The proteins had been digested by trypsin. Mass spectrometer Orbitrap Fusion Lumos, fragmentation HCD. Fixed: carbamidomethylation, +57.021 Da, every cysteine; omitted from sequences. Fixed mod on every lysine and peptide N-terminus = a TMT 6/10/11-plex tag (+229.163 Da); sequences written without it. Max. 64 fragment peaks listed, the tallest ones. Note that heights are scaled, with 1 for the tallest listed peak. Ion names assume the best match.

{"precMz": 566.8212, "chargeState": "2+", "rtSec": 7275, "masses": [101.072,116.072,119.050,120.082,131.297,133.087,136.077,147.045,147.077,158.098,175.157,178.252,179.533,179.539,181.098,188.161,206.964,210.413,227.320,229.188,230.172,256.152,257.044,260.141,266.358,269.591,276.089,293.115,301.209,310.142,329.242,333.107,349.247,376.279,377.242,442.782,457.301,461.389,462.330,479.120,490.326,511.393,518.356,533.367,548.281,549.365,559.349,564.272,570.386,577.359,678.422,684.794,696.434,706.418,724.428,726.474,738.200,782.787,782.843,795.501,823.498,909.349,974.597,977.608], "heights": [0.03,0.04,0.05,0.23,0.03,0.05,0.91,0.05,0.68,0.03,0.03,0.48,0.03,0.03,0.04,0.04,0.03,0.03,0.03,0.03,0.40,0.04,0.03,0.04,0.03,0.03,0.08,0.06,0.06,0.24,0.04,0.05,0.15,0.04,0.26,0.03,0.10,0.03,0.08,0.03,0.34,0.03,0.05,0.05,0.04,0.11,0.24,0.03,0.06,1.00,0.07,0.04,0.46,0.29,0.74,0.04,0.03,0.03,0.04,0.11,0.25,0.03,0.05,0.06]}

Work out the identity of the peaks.
y1 +Q (147.077), y2 +Y (310.142), b1 +F (377.242), b2 +L (490.326), b3 +S (577.359), b4 +F (724.428), b5 +V (823.498), y2-NH3 (293.115), b3-H2O (559.349), b4-H2O (706.418), a1 (349.247), a2 (462.330), a3 (549.365), a4 (696.434), a5 (795.501), imm. Q (101.072), imm. F (120.082), imm. Y (136.077), intact tag (230.172)

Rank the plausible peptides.
#1 FLSFVYQ [98%]

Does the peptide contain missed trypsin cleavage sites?
None were missed.

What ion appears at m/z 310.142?
Assignment for m/z 310.142: y2, i.e. the last 2 residues (YQ), charge 1+.

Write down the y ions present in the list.
y1 and y2.